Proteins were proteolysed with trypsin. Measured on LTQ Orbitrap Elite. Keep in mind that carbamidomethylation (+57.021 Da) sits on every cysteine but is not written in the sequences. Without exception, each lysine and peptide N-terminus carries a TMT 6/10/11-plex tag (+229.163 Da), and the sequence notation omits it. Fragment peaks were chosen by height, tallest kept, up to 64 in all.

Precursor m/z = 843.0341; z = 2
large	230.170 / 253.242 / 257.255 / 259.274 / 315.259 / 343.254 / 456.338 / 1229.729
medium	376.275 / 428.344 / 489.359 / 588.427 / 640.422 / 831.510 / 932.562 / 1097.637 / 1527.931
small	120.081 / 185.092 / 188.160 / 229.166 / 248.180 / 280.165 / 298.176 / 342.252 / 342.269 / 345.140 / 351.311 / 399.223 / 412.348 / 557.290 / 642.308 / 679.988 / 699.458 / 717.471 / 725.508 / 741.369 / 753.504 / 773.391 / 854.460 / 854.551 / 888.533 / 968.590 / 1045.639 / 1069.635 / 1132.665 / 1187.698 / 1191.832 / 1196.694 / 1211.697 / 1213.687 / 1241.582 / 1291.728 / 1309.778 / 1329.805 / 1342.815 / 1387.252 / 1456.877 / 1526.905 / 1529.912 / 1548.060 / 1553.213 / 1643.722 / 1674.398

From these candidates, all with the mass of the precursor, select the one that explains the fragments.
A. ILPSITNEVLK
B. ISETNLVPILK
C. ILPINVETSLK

A, i.e. ILPSITNEVLK. Matched ions (b and y): 19 for A, 6 for B and 9 for C.

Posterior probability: 99%
Interpreted peaks: internal-PS at 185.092, cleaved tag at 230.170, internal-LPS-H2O at 280.165, internal-LPS at 298.176, a1 at 315.259, b1 at 343.254, internal-TNE at 345.140, y1 at 376.275, internal-PSIT at 399.223, a2 at 428.344, b2 at 456.338, y2 at 489.359, y3 at 588.427, b4 at 640.422, internal-PSITNE at 642.308, y4-H2O at 699.458, y4 at 717.471, a5 at 725.508, b5 at 753.504, y5 at 831.510, b6 at 854.551, y6 at 932.562, b7 at 968.590, y7 at 1045.639, b8 at 1097.637, y8 at 1132.665, b9 at 1196.694, y9 at 1229.729, b10 at 1309.778, y10 at 1342.815